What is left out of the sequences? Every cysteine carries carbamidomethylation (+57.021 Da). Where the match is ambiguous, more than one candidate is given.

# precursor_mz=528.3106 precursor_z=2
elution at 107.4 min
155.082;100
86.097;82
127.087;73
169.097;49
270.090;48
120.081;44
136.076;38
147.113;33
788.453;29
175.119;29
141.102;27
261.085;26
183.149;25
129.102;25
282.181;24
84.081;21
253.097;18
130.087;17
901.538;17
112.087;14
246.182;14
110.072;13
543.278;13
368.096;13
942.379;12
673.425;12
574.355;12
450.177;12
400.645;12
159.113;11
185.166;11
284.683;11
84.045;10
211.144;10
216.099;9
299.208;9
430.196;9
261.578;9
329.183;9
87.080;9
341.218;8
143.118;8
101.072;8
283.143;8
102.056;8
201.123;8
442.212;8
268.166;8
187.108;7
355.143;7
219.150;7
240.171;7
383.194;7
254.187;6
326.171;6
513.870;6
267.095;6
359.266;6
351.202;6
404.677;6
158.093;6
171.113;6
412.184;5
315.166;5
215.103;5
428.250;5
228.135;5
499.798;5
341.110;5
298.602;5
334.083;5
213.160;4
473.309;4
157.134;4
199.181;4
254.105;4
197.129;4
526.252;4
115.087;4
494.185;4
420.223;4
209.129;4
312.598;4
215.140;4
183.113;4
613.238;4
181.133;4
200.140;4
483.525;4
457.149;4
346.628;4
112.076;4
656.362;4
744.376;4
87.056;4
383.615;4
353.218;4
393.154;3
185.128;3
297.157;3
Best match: GPLDVTNIVK
ID confidence: confident, 99%
Calculated monoisotopic mass: 1054.6023 Da; Precursor mass error: +4.2 ppm; Explained intensity: 40%; Protein: Twitchin (unc-22, Q23551); Location: 3368-3377; Organism: Caenorhabditis elegans; Observed mass: 1054.607 Da; Residues whose order the peaks leave open: none
Peaks accounted for:
y1+ +K 147.11
y2+ +V 246.18
y3+ +I 359.27
y4+ +N 473.31
y5+ +T 574.36
y6+ +V 673.43
y7+ +D 788.45
y8+ +L 901.54
y9++ +P 499.80
b2+ +GP 155.08
b3+ +L 268.17
b4+ +D 383.19
y1-H2O+ 129.10
y1-NH3+ 130.09
a2+ 127.09
a3+ 240.17
internal-VTN-H2O 297.16
internal-VTN 315.17
internal-PLD 326.17
internal-TNI 329.18
internal-VTNI 428.25
internal-DVTN 430.20
imm(K-NH3) 84.08
imm(L/I) 86.10
imm(N) 87.06

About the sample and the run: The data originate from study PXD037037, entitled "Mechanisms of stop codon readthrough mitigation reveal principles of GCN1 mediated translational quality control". The study's record names Caenorhabditis elegans and Homo sapiens. Enzyme used for proteolysis: trypsin. Spectra from Q Exactive HF, fragmentation method HCD.